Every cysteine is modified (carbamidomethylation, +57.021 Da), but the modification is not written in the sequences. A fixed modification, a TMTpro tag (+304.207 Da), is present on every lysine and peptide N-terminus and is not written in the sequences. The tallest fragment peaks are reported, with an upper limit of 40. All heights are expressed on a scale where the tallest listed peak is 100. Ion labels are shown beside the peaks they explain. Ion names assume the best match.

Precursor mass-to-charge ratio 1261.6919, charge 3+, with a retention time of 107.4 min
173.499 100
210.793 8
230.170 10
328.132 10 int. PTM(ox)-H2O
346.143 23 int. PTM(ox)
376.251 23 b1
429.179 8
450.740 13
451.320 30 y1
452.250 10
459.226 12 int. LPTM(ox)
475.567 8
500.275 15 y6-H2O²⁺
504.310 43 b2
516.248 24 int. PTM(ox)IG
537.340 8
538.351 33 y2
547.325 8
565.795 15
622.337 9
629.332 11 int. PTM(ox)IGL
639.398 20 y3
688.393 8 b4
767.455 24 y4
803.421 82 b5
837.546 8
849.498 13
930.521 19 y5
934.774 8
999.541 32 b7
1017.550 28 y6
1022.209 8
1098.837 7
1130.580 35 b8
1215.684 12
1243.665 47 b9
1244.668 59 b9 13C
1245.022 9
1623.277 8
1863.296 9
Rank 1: AQPSDPVMLPTM(ox)IGLLAEAGVQLLSYQTSK (good)
Molecular formula: C156[13C]14H282N36[15N]4O51S2 | Calculated mass: 3782.0495 Da | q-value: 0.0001 | Protein's organism: Rattus norvegicus

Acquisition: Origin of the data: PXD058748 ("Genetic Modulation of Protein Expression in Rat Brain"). This sample is of Rattus norvegicus origin. Conditions of this sample: material: whole brain. Digestion was done with trypsin. Instrument and fragmentation method: Orbitrap Fusion, HCD.